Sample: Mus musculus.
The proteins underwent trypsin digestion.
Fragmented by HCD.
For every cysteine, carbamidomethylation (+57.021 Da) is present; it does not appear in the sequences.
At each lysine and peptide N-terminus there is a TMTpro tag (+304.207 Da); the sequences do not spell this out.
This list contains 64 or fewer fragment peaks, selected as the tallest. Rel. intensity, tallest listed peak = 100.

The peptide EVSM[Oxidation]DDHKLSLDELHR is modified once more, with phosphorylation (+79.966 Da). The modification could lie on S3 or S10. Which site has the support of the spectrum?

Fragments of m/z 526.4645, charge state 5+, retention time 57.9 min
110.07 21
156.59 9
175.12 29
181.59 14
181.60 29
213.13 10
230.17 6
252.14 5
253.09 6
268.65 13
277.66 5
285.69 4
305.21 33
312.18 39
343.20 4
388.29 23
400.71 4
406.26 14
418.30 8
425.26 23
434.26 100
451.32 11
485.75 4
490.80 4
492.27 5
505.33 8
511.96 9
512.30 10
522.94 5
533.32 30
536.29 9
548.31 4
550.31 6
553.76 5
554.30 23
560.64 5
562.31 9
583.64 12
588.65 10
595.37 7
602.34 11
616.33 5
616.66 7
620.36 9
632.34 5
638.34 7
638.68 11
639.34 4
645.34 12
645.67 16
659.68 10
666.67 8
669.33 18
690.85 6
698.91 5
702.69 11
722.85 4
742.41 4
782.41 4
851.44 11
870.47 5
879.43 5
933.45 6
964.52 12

S10 bears the modification, and the peptide is EVSM[Oxidation]DDHKLS[Phospho]LDELHR. There is a fit between b8 3+ at 522.94, b9 3+ at 560.64 and b3 at 620.36 and S10, and none between b8 3+ at 522.94, b9 3+ at 560.64 and b3 at 620.36 and S3.

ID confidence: almost certain, 99%
Annotated peaks:
175.12 y1
312.18 y2
156.59 y2 2+
425.26 y3
213.13 y3 2+
554.30 y4
277.66 y4 2+
669.33 y5
782.41 y6
434.26 b1
533.32 b2
620.36 b3
522.94 b8 3+
560.64 b9 3+
536.29 y4-H2O
268.65 y4-H2O 2+
851.44 y7-H3PO4
964.52 y8-H3PO4
698.91 y9-H3PO4 2+
602.34 b3-H2O
933.45 b6-CH4SO
406.26 a1
505.33 a2
253.09 int. DH
110.07 imm H
305.21 tag ion